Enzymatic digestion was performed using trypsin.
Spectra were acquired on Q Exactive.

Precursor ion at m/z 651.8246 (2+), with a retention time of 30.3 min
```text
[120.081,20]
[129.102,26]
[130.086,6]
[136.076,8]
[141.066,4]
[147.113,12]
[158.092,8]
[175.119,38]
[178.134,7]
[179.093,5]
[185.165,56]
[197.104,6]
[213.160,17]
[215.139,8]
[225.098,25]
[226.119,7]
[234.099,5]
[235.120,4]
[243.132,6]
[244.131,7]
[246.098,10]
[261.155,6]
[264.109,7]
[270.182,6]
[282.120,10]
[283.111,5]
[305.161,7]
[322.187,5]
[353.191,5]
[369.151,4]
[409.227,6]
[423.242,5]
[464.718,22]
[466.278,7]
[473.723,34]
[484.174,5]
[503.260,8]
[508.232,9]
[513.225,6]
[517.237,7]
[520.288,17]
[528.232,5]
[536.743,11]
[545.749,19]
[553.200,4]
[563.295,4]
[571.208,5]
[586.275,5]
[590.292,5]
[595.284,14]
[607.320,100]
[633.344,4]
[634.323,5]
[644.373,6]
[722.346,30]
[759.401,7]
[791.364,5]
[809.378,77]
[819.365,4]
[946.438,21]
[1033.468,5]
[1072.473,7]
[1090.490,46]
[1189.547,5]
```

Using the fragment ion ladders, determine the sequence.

The neutral mass calculated from the precursor m/z 651.8246 and charge 2+ is 1301.635 Da.

y ladder, read from the C-terminal end, beginning with water plus a proton (19.018):
y1 175.119: +156.101 = R
y2 322.187: +147.068 = F
y4 520.288: +198.101 = a gap, perhaps P + T
y5 607.320: +87.032 = S
y6 722.346: +115.026 = D
y7 809.378: +87.032 = S
y8 946.438: +137.060 = H
y9 1033.468: +87.030 = S
y10 1090.490: +57.022 = G
Intact peptide (MH+) less the final y ion: 212.15 = a gap, perhaps L/I + V

b series from the N-terminal end, starting value H+ (1.007):
b2 213.160: +212.153 = a gap, perhaps L/I + V
b3 270.182: +57.022 = G

These singly charged ions give only part of the sequence: <gap 212.153>GSHSDS<gap 198.101>FR.

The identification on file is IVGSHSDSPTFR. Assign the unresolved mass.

Gap 212.153 -> IV (212.152)
Gap 198.101 -> PT (198.100)
Its calculated mass is 1301.636 Da, and the precursor gives 1301.635.

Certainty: 0.99
What each peak is:
| m/z | ion |
|---|---|
| 120.081 | immonium F |
| 158.092 | y1-17 |
| 175.119 | y1 |
| 185.165 | a2 |
| 197.104 | SH-28 internal |
| 213.160 | b2 |
| 225.098 | SH internal |
| 226.119 | VGS-18 internal |
| 244.131 | VGS internal |
| 264.109 | GSH-18 internal |
| 270.182 | b3 |
| 282.120 | GSH internal |
| 305.161 | y2-17 |
| 322.187 | y2 |
| 369.151 | GSHS internal |
| 464.718 | y8-18^2 |
| 473.723 | y8^2 |
| 503.260 | y4-17 |
| 508.232 | y9-18^2 |
| 517.237 | y9^2 |
| 520.288 | y4 |
| 536.743 | y10-18^2 |
| 545.749 | y10^2 |
| 563.295 | b6-18 |
| 586.275 | y11-18^2 |
| 590.292 | y5-17 |
| 595.284 | y11^2 |
| 607.320 | y5 |
| 722.346 | y6 |
| 791.364 | y7-18 |
| 809.378 | y7 |
| 946.438 | y8 |
| 1033.468 | y9 |
| 1072.473 | y10-18 |
| 1090.490 | y10 |